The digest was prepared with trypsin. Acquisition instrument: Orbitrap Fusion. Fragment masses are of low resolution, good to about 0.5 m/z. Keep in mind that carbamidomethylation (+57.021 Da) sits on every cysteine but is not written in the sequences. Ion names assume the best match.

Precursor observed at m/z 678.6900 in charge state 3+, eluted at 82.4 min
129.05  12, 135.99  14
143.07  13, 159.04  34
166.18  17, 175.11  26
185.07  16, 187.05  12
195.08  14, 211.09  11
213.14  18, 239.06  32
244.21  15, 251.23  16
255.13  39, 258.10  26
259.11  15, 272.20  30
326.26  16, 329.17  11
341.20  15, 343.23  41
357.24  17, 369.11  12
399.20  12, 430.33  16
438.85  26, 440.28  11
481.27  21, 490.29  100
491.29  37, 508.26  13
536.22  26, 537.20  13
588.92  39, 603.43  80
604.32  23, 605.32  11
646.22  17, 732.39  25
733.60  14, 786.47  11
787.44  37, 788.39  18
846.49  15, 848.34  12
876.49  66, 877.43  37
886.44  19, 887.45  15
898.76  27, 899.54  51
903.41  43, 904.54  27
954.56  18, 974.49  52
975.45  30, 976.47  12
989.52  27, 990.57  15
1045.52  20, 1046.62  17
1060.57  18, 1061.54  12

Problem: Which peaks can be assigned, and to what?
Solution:
ion	m/z
immonium W	159.04
y1+	175.11
y2-NH3+	255.13
a2+	258.10
y2+	272.20
y3+	343.23
b3+	399.20
b7++	438.85
y4+	490.29
y4+ isotope	491.29
a4+	508.26
b4+	536.22
y5+	603.43
y5+ isotope	604.32
y6+	732.39
y7+	846.49
b7+	876.49
b7+ isotope	877.43
y8-NH3+	886.44
y8+	903.41
y8+ isotope	904.54
y9+	974.49
y9+ isotope	975.45
b8+	989.52
b8+ isotope	990.57
y10+	1045.52
b9+	1060.57
b9+ isotope	1061.54

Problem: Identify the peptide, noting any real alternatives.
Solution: WVLHPDQIAAGNEIFAPR (prob. 0.99)